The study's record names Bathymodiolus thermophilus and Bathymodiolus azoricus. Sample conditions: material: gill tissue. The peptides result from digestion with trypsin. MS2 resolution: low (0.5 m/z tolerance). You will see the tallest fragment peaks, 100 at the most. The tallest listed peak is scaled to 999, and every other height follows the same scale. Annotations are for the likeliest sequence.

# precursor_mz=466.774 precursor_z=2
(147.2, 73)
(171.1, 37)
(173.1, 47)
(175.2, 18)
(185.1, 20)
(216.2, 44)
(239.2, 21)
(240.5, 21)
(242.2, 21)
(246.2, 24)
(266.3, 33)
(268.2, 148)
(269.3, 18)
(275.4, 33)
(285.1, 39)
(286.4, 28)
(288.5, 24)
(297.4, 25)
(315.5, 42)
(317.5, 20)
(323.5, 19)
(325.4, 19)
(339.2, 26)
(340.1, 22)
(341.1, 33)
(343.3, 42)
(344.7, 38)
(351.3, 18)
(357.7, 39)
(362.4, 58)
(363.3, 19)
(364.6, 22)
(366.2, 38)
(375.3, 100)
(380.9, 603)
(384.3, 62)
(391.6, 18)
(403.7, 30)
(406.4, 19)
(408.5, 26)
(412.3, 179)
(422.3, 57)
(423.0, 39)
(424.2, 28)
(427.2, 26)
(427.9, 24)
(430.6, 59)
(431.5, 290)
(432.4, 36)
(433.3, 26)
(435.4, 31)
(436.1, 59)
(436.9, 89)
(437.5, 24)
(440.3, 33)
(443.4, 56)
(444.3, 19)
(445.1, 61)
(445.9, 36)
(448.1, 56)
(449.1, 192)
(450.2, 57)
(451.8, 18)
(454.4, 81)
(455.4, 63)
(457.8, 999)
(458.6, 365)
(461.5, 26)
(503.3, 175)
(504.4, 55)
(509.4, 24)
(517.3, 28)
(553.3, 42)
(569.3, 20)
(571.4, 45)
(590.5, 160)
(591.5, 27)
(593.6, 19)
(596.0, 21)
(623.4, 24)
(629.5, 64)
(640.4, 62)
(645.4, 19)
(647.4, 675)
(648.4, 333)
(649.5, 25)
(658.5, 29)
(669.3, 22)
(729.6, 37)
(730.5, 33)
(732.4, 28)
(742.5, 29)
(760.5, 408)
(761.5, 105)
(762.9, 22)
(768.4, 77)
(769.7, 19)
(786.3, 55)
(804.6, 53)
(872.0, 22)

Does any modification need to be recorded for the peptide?
No reportable modification.

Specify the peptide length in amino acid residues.
9 residues in total.

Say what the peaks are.
- 147.2: y1
- 173.1: b2
- 268.2: b3-H2O
- 343.3: b4
- 362.4: y3
- 363.3: y3 13C
- 380.9: y7^2
- 431.5: y8^2
- 454.4: b5-H2O
- 457.8: precursor-H2O^2
- 553.3: b6-H2O
- 571.4: b6
- 590.5: y5
- 591.5: y5 13C
- 640.4: b7-H2O
- 647.4: y6
- 648.4: y6 13C
- 658.5: b7
- 760.5: y7
- 761.5: y7 13C
- 768.4: b8-H2O

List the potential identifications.
#1 ATIGEVSKK	99%

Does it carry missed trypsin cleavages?
Number missed: 1, directly after K8.

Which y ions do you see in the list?
y1, y3, y5, y6, y7 and y8.

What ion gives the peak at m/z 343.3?
The ion at m/z 343.3 is b4, corresponding to the first 4 residues (ATIG), charge 1+.

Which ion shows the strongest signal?
Assignment for m/z 457.8: precursor-H2O^2, i.e. the whole peptide after loss of water.